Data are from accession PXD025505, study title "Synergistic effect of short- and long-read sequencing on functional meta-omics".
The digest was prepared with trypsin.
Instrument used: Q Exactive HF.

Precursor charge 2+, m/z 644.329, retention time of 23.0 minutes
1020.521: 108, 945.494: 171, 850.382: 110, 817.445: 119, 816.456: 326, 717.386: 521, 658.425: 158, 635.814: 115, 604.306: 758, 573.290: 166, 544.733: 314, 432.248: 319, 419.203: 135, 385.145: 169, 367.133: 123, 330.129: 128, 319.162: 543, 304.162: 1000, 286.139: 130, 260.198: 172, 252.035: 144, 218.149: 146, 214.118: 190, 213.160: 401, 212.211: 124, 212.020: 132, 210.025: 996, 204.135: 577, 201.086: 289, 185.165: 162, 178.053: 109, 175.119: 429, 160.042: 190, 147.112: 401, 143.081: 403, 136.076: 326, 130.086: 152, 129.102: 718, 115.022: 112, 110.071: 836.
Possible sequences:
1. AAAEEVLGKDER [confident, 99%]
PTMs: none
Chemical formula: C53H90N16O21
Monoisotopic mass: 1286.6466 Da
Share of listed intensity explained: 34%
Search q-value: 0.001
Neutral mass: 1286.643 Da
Fragment matches:
- 175.119: y1+ +R
- 304.162: y2+ +E
- 604.306: y5+ +GKD
- 717.386: y6+ +L
- 816.456: y7+ +V
- 945.494: y8+ +E
- 573.290: y10++ +AE
- 143.081: b2+ +AA
- 214.118: b3+ +A
- 635.814: prec-NH3++
- 330.129: int AEE